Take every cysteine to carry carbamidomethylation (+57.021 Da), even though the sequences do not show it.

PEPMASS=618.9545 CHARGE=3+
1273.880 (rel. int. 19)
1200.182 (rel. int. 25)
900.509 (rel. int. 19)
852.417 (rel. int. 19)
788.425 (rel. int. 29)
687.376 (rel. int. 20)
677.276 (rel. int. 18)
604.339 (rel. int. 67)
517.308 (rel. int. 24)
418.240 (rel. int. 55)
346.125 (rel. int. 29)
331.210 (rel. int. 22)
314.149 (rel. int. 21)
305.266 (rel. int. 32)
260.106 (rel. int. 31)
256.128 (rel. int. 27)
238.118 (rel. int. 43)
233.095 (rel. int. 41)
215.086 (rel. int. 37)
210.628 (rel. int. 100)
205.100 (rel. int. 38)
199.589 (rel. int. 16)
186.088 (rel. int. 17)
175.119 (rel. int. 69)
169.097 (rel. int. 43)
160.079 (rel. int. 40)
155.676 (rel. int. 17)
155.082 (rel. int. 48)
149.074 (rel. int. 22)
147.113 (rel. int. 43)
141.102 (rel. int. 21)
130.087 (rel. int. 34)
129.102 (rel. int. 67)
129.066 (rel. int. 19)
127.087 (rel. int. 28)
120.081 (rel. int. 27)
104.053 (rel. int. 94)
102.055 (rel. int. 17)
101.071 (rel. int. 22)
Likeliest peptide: MTMQGGAPGTATM(ox)SVSGVR
Conf.: 90%
Competing matches: none found
Elemental formula: C73H127N23O27S3; Theoretical neutral mass: 1853.8434 Da; Error: -0.9 ppm; Bond coverage: 8 of 18; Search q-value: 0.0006; Source protein: Membrane protein (H16_A0993, Q0KCY5); Species: Cupriavidus necator; Neutral mass: 1853.842 Da; Residues whose order the peaks leave open: M1-T2, M3-A7, P8-A11, T12-M13, G17-V18
Peaks accounted for: Imm-Q (101.071), Imm-M (104.053), y1+ (175.119), internal GGA (186.088), a2+ (205.100), b2-H2O+ (215.086), b2+ (233.095), internal PGT-H2O (238.118), internal PGT (256.128), y3+ (331.210), b3-H2O+ (346.125), y4+ (418.240), y5+ (517.308), y6+ (604.339), b7+ (677.276), y7-CH4SO+ (687.376), y8-CH4SO+ (788.425), y8+ (852.417)

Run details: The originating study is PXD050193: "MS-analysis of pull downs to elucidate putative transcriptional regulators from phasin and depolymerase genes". Sampled organism(s): Cupriavidus necator H16. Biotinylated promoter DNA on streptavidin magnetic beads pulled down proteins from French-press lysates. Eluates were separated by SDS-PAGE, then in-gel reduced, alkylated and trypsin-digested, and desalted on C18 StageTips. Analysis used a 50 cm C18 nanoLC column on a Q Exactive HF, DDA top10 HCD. Sample conditions: strain: Re2058/pCB113 (derived from H16); material: promoter pull-down eluate from crude protein extract; medium: mineral salts medium with canola oil and urea; treatment: promoter DNA pull-down. Proteins were digested with trypsin. The experiment used Q Exactive HF as its mass spectrometer. Fragment m/z values are singly charged equivalents where a charge could be assigned, and as recorded otherwise.